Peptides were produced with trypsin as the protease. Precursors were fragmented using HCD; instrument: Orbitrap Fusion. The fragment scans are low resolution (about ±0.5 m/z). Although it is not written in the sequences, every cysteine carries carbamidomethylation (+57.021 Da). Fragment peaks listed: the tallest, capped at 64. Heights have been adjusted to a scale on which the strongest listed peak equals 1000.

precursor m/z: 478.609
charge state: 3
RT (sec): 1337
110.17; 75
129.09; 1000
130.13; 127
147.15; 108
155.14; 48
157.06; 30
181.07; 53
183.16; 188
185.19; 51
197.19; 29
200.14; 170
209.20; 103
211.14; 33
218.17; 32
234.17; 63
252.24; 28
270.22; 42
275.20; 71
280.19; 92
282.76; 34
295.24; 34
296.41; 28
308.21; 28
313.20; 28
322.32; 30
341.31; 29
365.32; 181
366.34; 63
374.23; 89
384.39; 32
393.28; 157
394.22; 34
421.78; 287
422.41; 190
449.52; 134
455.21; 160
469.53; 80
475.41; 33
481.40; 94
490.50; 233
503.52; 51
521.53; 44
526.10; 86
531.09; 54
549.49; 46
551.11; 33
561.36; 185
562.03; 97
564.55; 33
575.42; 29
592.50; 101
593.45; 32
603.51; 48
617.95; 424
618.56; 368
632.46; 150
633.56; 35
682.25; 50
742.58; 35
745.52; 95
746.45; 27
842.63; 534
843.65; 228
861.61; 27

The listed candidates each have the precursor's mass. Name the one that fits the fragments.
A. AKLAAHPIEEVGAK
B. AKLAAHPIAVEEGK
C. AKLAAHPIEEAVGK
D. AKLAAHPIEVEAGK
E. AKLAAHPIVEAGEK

A, sequence AKLAAHPIEEVGAK. Matched fragment ions of the b and y series: 23 for A, 18 for B, 21 for C, 20 for D and 18 for E.

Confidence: 0.99
Assignments: y1-H2O at 129.09 | y8 at 842.63 | y12²⁺ at 617.95 | y8²⁺ at 421.78 | y9²⁺ at 490.50 | y8+i at 843.65 | b2-NH3 at 183.16 | y11²⁺ at 561.36 | b2 at 200.14 | b5 or y13³⁺ at 455.21 | y6 at 632.46 | y1 at 147.15 | b6 at 592.50 | y7 at 745.52 | y9-H2O²⁺ at 481.40 | y4 at 374.23 | y10²⁺ at 526.10 | imm. H at 110.17 | y3 at 275.20 | b10²⁺ at 531.09 | y5 at 503.52 | y6+i at 633.56 | b3-H2O at 295.24 | b6+i at 593.45 | b4 at 384.39 | y2 at 218.17 | b6-NH3 at 575.42 | b3 at 313.20 | y7+i at 746.45